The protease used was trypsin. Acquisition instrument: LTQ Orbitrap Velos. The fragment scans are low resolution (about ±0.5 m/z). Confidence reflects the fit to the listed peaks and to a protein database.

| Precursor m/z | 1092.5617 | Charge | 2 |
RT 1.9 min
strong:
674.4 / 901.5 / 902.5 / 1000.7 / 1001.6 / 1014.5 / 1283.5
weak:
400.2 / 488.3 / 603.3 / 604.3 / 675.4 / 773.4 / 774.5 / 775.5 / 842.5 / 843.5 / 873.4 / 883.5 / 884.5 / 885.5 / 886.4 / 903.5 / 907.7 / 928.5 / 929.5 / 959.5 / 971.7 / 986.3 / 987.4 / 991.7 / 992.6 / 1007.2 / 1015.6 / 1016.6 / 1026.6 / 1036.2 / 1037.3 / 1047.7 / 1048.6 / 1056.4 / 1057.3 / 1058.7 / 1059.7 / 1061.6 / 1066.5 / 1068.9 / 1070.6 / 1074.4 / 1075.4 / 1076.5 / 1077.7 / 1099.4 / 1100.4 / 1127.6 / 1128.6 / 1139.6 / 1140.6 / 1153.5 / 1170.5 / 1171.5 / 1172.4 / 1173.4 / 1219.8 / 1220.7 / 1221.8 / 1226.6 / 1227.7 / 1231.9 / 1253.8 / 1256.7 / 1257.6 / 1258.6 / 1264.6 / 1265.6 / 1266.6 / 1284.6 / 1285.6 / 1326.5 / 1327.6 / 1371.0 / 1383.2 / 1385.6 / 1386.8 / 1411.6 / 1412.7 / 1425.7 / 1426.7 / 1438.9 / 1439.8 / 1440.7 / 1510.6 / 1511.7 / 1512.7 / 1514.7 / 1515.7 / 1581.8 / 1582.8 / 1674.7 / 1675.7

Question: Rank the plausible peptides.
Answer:
1. IAPDLC(cam)EEELIQVADSLLR (99%)

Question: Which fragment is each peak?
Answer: 488.3 y4, 603.3 y5, 604.3 y5 iso1, 674.4 y6, 675.4 y6 iso1, 773.4 y7, 774.5 y7 iso1, 883.5 y8-H2O, 884.5 y8-NH3, 885.5 y8-NH3 iso1, 901.5 y8, 902.5 y8 iso1, 928.5 b8, 929.5 b8 iso1, 991.7 y17-H2O++, 1000.7 y17++, 1014.5 y9, 1015.6 y9 iso1, 1057.3 b9, 1127.6 y10, 1128.6 y10 iso1, 1170.5 b10, 1171.5 b10 iso1, 1256.7 y11, 1257.6 y11 iso1, 1265.6 b11-H2O, 1266.6 b11-H2O iso1, 1283.5 b11, 1284.6 b11 iso1, 1411.6 b12, 1412.7 b12 iso1, 1510.6 b13, 1511.7 b13 iso1, 1514.7 y13, 1515.7 y13 iso1, 1581.8 b14, 1582.8 b14 iso1

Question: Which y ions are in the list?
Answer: y4, y5, y6, y7, y8, y9, y10, y11, y13 and y17.

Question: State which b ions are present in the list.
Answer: b8, b9, b10, b11, b12, b13 and b14.

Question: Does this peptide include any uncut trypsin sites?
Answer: There are none.

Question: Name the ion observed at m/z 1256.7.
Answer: Peak m/z 1256.7 -> y11: the last 11 residues (ELIQVADSLLR), charge 1+.